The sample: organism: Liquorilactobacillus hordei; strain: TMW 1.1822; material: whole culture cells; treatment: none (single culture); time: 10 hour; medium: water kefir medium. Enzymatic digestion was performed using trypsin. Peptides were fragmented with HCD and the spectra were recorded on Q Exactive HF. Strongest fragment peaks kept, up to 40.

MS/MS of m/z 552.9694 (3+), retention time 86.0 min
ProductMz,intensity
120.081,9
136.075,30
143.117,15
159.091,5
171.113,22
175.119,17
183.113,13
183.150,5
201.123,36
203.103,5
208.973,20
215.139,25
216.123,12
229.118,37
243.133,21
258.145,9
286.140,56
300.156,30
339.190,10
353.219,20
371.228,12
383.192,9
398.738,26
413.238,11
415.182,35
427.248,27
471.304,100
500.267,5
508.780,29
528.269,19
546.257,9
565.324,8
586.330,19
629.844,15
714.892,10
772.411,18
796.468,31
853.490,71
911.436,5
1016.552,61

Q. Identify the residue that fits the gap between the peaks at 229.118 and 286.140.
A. With a residue mass of 57.021, glycine (G) matches the gap of 57.022.

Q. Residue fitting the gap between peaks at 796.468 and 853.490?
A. The difference is 57.022, which corresponds to glycine (G), residue mass 57.021.

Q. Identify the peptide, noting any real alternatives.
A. IDGLEIYGPLDPAKR [near certain, 99%]

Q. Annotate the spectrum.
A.
136.08 → Y immonium
143.12 → internal GL-28
171.11 → internal GL
175.12 → y(1)
201.12 → a(2)
215.14 → internal LE-28
229.12 → b(2)
243.13 → internal LE
258.15 → a(3)
286.14 → b(3)
300.16 → internal GLE
383.19 → internal GPLD
398.74 → y(7)(2+)
413.24 → internal GLEI
415.18 → internal DGLE
427.25 → y(8)(2+)
471.30 → y(4)
500.27 → y(9)-17(2+)
508.78 → y(9)(2+)
528.27 → b(5)
565.32 → y(10)(2+)
586.33 → y(5)
629.84 → y(11)(2+)
714.89 → y(13)(2+)
772.41 → y(14)(2+)
796.47 → y(7)
853.49 → y(8)
1016.55 → y(9)

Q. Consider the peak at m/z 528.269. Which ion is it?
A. Peak at m/z 528.269, assigned b(5): the first 5 residues (IDGLE), charge 1+.

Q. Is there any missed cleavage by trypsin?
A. 1 altogether: after K14.